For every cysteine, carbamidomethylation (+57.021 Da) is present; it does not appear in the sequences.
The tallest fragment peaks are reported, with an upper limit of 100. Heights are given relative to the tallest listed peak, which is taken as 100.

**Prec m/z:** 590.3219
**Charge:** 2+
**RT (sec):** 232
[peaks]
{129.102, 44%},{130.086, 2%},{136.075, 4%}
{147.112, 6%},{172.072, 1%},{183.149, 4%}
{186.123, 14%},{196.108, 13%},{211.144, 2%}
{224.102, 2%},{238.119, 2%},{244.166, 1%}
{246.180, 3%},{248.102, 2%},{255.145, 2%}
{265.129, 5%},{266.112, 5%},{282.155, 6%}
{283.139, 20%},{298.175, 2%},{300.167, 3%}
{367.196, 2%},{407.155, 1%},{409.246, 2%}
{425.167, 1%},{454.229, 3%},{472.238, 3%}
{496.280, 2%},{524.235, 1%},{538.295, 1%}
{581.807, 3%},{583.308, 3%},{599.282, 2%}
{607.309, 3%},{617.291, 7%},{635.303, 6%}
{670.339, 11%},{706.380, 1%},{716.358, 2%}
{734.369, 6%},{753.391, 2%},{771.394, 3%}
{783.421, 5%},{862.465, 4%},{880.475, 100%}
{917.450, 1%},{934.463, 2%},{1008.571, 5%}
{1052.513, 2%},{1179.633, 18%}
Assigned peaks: y1 (147.112) | y2 (246.180) | y3 (409.246) | y4 (496.280) | y5 (583.308) | y6 (670.339) | y7 (783.421) | y8 (880.475) | y9 (1008.571) | b2 (172.072) | b3 (300.167) | b8 (771.394) | b9 (934.463) | y1-H2O (129.102) | y1-NH3 (130.086) | y8-H2O (862.465) | b3-H2O (282.155) | b3-NH3 (283.139) | b8-H2O (753.391) | precursor-NH3^2 (581.807) | precursor (1179.633) | internal-PI-CO (183.149) | internal-GK (186.123) | internal-PI (211.144) | internal-PIS (298.175) | internal-SSSY (425.167) | internal-PISSS (472.238) | internal-PISSSY (635.303) | imm. Y (136.075)
Putative peptide: NGKPISSSYVK
Probability: 99%
Modified residues: none | Formula: C52H86N14O17 | Theoretical neutral mass: 1178.6295 Da | Precursor error: -0.2 ppm | Explained intensity: 82% | Bonds covered: 9 of 10 | Observed mass: 1178.629 Da | Residues whose order the peaks leave open: N1-G2

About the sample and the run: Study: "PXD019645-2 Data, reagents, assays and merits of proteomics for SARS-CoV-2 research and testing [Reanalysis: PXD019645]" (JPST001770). Digestion: trypsin. Data acquired on Orbitrap Fusion Lumos.